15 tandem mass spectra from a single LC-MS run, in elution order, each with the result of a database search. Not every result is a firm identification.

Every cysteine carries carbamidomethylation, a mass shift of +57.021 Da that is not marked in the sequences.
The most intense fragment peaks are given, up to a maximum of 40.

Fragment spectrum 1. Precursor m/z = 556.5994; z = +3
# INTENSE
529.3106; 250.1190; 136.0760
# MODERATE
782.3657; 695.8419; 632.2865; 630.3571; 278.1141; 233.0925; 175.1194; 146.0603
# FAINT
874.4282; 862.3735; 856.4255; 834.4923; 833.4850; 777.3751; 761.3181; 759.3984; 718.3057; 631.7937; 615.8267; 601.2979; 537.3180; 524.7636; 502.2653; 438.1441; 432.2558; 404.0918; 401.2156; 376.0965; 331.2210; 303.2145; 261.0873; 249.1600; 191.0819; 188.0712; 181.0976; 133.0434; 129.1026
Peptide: NYCSLRDETPERK [99%]
Peak assignments:
129.1026  y1-H2O
133.0434  imm. C(cam)
136.0760  imm. Y
250.1190  a2
261.0873  b2-NH3
278.1141  b2
303.2145  y2
432.2558  y3
438.1441  b3
529.3106  y4
615.8267  y10^2+
630.3571  y5
695.8419  y11^2+
759.3984  y6
777.3751  y12^2+
856.4255  y7-H2O
874.4282  y7

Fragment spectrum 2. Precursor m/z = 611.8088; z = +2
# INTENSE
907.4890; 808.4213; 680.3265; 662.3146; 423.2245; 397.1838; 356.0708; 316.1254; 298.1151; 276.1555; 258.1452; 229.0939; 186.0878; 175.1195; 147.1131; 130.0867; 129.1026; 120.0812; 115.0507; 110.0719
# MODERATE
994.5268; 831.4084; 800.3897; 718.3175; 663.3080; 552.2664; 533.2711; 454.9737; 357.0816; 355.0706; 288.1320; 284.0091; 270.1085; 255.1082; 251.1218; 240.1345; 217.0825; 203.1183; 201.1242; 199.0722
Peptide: (carb)-ANSVKQEFEK [99%]
Peak assignments:
115.0507  b1
120.0812  imm. F
129.1026  y1-H2O
130.0867  y1-NH3
147.1131  y1
229.0939  b2
258.1452  y2-H2O
276.1555  y2
288.1320  a3
298.1151  b3-H2O
316.1254  b3
397.1838  b4-H2O
423.2245  y3
533.2711  int. KQEF
552.2664  y4
662.3146  y5-H2O
680.3265  y5
800.3897  b7
808.4213  y6
907.4890  y7
994.5268  y8

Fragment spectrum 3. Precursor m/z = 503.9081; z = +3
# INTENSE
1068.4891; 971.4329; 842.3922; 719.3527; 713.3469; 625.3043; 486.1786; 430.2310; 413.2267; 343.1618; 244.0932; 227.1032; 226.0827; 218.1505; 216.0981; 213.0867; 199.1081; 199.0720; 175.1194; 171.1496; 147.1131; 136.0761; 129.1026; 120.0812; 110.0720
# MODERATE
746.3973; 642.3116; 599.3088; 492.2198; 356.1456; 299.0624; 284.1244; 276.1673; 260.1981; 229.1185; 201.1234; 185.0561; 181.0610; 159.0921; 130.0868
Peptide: NEVVPEENWHTR [99%]
Peak assignments:
110.0720  imm. H
159.0921  imm. W
175.1194  y1
199.1081  int. PE-CO
201.1234  int. EV-CO
216.0981  a2
226.0827  b2-H2O
227.1032  int. PE
229.1185  int. EV
244.0932  b2
276.1673  y2
343.1618  b3
356.1456  int. PEE
413.2267  y3
599.3088  y4
625.3043  y10-NH3^2+
713.3469  y5
842.3922  y6
971.4329  y7
1068.4891  y8

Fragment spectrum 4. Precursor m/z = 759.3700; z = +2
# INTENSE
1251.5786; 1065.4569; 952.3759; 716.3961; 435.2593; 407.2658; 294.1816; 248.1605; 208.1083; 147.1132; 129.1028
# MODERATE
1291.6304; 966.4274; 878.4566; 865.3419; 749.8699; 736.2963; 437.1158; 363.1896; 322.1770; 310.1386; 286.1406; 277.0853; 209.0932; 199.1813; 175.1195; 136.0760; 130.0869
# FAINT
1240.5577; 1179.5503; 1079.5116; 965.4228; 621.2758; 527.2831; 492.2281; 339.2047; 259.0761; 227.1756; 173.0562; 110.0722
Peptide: QPLLLSEDEEDTK picked at isotope +1 [90%]
Peak assignments:
129.1028  y1-H2O
130.0869  y1-NH3
147.1132  y1
199.1813  int. LL-CO
208.1083  b2-H2O
209.0932  b2-NH3
227.1756  int. LL
248.1605  y2
322.1770  b3-NH3
339.2047  b3
363.1896  y3
435.2593  b4-NH3
492.2281  y4
621.2758  y5
736.2963  y6
749.8699  prec-H2O^2+
865.3419  y7
878.4566  b8-H2O
952.3759  y8
1065.4569  y9
1251.5786  b11-H2O
1291.6304  y11

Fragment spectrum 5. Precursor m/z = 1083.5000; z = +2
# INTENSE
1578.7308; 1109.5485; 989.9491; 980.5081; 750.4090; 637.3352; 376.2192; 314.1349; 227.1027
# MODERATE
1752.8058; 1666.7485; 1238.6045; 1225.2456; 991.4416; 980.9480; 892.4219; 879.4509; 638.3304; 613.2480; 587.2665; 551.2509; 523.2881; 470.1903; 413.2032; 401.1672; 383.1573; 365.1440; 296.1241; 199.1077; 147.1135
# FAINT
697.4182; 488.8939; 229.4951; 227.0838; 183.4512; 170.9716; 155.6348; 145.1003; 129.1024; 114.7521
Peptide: VSPESSPDQEETEINFTQK picked at isotope +1 [90%]
Peak assignments:
129.1024  y1-H2O
147.1135  y1
199.1077  int. PE-CO
227.1027  int. PE
296.1241  int. SPE-H2O
314.1349  int. SPE
376.2192  y3
401.1672  int. SPES
413.2032  b4
470.1903  int. PDQE
523.2881  y4
587.2665  b6
613.2480  int. PESSPD
637.3352  y5
750.4090  y6
879.4509  y7
980.5081  y8
980.9480  y17-H2O^2+
989.9491  y17^2+
1109.5485  y9
1238.6045  y10
1578.7308  y13
1752.8058  y15

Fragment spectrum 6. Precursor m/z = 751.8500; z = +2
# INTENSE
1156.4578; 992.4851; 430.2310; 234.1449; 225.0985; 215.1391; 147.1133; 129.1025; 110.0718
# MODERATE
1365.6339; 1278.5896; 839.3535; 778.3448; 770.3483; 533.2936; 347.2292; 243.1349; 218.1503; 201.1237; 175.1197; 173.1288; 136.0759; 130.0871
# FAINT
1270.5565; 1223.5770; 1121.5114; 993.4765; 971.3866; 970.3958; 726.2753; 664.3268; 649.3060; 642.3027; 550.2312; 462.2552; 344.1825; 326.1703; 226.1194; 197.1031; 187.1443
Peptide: HSEQDELMADISK [60%] or HSEQN(deam)ELMADISK [15%] or HSEQ(deam)NELMADISK [10%]
Peak assignments (first sequence):
110.0718  imm. H
129.1025  y1-H2O
130.0871  y1-NH3
147.1133  y1
173.1288  int. IS-CO
197.1031  a2
201.1237  int. IS
215.1391  int. EL-CO
225.0985  b2
234.1449  y2
243.1349  int. EL
347.2292  y3
462.2552  y4
533.2936  y5
726.2753  b6
839.3535  b7
970.3958  b8
1156.4578  b10
1278.5896  y11
1365.6339  y12

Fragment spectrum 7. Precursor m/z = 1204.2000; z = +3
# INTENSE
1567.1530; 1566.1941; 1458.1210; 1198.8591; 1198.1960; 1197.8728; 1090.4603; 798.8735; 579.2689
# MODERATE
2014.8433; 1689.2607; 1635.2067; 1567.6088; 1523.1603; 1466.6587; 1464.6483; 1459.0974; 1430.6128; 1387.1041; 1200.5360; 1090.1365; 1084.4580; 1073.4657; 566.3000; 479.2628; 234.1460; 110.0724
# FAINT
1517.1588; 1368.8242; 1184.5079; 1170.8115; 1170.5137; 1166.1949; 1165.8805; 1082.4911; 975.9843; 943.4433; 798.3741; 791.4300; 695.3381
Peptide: DLLHSEGSENEGPVSSSSSDCRETEELVGSNSSK picked at isotope +1 [90%]
Peak assignments:
110.0724  imm. H
234.1460  y2
479.2628  b4
566.3000  b5
579.2689  y6
695.3381  b6
791.4300  y8
798.3741  y14^2+
798.8735  y14^2+ isotope
1073.4657  y20^2+
1082.4911  b10
1090.1365  y31^3+
1197.8728  prec-H2O^3+
1198.1960  prec-NH3^3+
1458.1210  y28^2+
1464.6483  b14
1566.1941  y30^2+
2014.8433  b20

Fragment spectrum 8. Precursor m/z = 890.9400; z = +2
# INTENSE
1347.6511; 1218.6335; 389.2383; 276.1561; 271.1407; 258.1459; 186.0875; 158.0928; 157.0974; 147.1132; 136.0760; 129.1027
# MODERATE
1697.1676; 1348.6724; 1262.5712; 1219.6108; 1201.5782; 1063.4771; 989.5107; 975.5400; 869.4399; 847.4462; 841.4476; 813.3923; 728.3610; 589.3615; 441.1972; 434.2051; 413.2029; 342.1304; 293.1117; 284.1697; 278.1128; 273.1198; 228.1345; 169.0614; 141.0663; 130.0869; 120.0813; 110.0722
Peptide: (carb)-LNYEENKEESLLEK [99%]
Peak assignments:
129.1027  a1
130.0869  y1-NH3
136.0760  imm. Y
147.1132  y1
157.0974  b1
258.1459  y2-H2O
271.1407  b2
276.1561  y2
278.1128  int. NY
293.1117  int. YE
389.2383  y3
434.2051  b3
589.3615  y5
847.4462  y7
975.5400  y8
1063.4771  b8
1218.6335  y10
1347.6511  y11

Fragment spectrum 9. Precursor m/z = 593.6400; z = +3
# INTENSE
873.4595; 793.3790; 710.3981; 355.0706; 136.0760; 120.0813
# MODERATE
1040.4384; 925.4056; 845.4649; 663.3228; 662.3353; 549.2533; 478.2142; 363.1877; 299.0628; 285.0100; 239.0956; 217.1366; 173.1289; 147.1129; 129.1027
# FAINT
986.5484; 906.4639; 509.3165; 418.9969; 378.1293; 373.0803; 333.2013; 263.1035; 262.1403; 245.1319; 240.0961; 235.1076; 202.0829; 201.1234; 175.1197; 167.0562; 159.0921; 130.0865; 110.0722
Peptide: ARAPISNYIMLADTDK [90%]
Peak assignments:
129.1027  y1-H2O
130.0865  y1-NH3
136.0760  imm. Y
147.1129  y1
173.1289  int. IS-CO
201.1234  int. IS
202.0829  int. SN
217.1366  int. IM-CO
245.1319  int. IM
262.1403  y2
363.1877  y3
478.2142  y4
509.3165  b5
549.2533  y5
662.3353  y6
710.3981  b7
793.3790  y7
845.4649  a8
873.4595  b8
906.4639  y8
986.5484  b9

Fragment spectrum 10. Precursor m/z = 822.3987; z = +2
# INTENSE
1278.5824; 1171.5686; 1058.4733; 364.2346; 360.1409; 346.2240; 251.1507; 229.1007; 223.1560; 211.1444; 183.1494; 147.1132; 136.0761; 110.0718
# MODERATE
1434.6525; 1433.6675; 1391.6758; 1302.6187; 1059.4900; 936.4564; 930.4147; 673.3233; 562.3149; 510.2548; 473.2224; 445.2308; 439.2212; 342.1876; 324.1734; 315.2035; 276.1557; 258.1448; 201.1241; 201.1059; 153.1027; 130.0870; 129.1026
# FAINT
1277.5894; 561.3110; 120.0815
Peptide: LPMMLQEQYAYEK [99%]
Peak assignments:
129.1026  y1-H2O
130.0870  y1-NH3
136.0761  imm. Y
147.1132  y1
183.1494  a2
201.1059  int. PM-CO
211.1444  b2
229.1007  int. PM
258.1448  y2-H2O
276.1557  y2
324.1734  b3-H2O
342.1876  b3
360.1409  int. PMM
439.2212  y3
445.2308  a4
473.2224  b4
510.2548  y4
673.3233  y5
930.4147  y7
1058.4733  y8
1171.5686  y9
1302.6187  y10
1433.6675  y11

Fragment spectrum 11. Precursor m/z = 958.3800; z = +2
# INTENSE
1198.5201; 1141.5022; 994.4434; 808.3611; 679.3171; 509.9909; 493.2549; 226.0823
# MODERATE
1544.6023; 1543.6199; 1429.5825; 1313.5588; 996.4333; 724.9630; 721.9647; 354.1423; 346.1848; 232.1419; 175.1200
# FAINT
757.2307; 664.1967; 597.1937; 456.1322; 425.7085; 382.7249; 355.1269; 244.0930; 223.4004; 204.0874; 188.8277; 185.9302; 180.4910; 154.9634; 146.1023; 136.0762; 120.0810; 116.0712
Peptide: ENQDDDGFWEGEFNGR picked at isotope +1 [90%]
Peak assignments:
120.0810  imm. F
175.1200  y1
226.0823  b2-H2O
232.1419  y2
244.0930  b2
346.1848  y3
354.1423  b3-H2O
355.1269  b3-NH3
493.2549  y4
679.3171  y6
757.2307  b7-NH3
808.3611  y7
994.4434  y8
1141.5022  y9
1198.5201  y10
1313.5588  y11
1543.6199  y13

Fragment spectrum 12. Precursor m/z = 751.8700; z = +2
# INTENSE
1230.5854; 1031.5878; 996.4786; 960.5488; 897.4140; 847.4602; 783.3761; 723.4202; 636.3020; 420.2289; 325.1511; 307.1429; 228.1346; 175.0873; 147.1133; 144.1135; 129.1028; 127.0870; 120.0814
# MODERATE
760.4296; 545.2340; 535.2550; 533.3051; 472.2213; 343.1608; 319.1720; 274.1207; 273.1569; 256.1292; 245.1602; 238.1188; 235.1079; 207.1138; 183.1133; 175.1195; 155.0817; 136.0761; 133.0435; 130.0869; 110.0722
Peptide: (carb)-KTSFVNFTDICK [98%]
Peak assignments:
120.0814  imm. F
129.1028  y1-H2O
130.0869  y1-NH3
133.0435  imm. C(cam)
144.1135  a1
147.1133  y1
207.1138  int. SF-CO
235.1079  int. SF
245.1602  a2
256.1292  b2-NH3
273.1569  b2
274.1207  int. IC
307.1429  y2
343.1608  b3-NH3
420.2289  y3
535.2550  y4
636.3020  y5
783.3761  y6
897.4140  y7
996.4786  y8
1230.5854  y10

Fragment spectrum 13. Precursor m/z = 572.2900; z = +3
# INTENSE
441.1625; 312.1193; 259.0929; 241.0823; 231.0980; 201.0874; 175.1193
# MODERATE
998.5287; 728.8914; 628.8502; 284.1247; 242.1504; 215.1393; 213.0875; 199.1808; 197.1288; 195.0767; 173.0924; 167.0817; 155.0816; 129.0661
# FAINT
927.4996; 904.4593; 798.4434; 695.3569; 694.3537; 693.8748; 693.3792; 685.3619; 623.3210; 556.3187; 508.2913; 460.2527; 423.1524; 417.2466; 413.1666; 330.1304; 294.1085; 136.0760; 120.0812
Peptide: EEAEIQAELERLER [90%]
Peak assignments:
173.0924  int. EA-CO
175.1193  y1
201.0874  int. EA
231.0980  a2
241.0823  b2-H2O
242.1504  int. IQ
259.0929  b2
312.1193  b3-H2O
330.1304  b3
417.2466  y3
441.1625  b4-H2O
556.3187  y4-NH3
628.8502  y10^2+
685.3619  y5-NH3
693.3792  y11^2+
693.8748  y11^2+ isotope
728.8914  y12^2+
798.4434  y6-NH3
927.4996  y7-NH3
998.5287  y8-NH3

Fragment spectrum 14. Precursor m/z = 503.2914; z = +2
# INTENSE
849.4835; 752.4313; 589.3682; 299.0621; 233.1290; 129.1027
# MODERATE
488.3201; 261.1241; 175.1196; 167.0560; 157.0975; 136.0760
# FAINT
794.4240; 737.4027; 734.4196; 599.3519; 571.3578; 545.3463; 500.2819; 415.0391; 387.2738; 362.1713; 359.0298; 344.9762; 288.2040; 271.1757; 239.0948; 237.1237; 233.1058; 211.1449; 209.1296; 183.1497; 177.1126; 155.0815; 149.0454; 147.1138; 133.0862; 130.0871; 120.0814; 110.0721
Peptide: (carb)-IPYTTVLR [99%]
Peak assignments:
129.1027  a1
136.0760  imm. Y
157.0975  b1
175.1196  y1
233.1290  int. PY-CO
261.1241  int. PY
271.1757  y2-NH3
288.2040  y2
362.1713  int. PYT
387.2738  y3
488.3201  y4
571.3578  y5-H2O
589.3682  y5
734.4196  y6-H2O
752.4313  y6
849.4835  y7

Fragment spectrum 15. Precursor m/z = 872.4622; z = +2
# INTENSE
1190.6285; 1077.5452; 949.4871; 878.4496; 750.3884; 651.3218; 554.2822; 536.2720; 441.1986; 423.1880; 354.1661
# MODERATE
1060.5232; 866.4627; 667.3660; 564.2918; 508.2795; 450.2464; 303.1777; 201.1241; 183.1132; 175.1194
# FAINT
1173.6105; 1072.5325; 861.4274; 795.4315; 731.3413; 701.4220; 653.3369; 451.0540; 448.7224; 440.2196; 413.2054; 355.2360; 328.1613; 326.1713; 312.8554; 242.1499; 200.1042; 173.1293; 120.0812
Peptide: (pyro)-QEISLLQAQVSNFQR [90%]
Peak assignments:
120.0812  imm. F
173.1293  int. IS-CO
175.1194  y1
183.1132  int. IS-H2O
200.1042  int. QA
201.1241  int. IS
242.1499  int. LQ
303.1777  y2
326.1713  a3
328.1613  int. QAQ
354.1661  b3
355.2360  int. LLQ
413.2054  a4
423.1880  b4-H2O
441.1986  b4
450.2464  y3
536.2720  b5-H2O
554.2822  b5
564.2918  y4
651.3218  y5
667.3660  b6
750.3884  y6
795.4315  b7
861.4274  y7-NH3
866.4627  b8
878.4496  y7
949.4871  y8
1060.5232  y9-NH3
1077.5452  y9
1173.6105  y10-NH3
1190.6285  y10

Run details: Biological source: Homo sapiens. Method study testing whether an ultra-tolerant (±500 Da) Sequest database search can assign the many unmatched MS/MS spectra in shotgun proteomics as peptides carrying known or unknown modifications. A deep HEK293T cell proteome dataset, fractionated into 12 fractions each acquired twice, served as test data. Recorded for this sample: strain: HEK293T; material: cells; method: Q Exactive, data-dependent MS/MS. Digested with trypsin. Fragmentation by HCD.